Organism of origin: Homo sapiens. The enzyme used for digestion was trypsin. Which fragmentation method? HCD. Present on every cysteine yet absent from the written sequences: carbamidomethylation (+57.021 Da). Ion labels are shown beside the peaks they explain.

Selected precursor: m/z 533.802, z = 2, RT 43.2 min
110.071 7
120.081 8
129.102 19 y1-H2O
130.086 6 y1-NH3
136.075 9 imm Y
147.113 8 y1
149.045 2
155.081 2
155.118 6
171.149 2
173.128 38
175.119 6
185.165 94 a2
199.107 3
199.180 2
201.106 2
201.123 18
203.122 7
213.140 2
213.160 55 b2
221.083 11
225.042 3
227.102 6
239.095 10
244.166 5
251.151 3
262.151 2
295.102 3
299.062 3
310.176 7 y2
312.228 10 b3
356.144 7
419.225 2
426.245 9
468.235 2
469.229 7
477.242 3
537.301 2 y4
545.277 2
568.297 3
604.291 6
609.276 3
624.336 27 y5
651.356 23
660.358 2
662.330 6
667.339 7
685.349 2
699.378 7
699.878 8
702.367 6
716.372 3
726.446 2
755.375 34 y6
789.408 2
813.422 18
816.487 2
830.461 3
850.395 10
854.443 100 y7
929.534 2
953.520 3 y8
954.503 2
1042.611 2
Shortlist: {"LVVMSQVYK": "99%"}
PTMs: none; Chemical formula: C49H83N11O13S; Monoisotopic mass: 1065.5893 Da; Share of listed intensity explained: 55%; Bond coverage: 7 of 8; Source protein: TBCC domain-containing protein 1 (TBCCD1, Q9NVR7); Protein positions: 309-317; Taxon: Homo sapiens; Residues whose order the peaks leave open: Q6-V7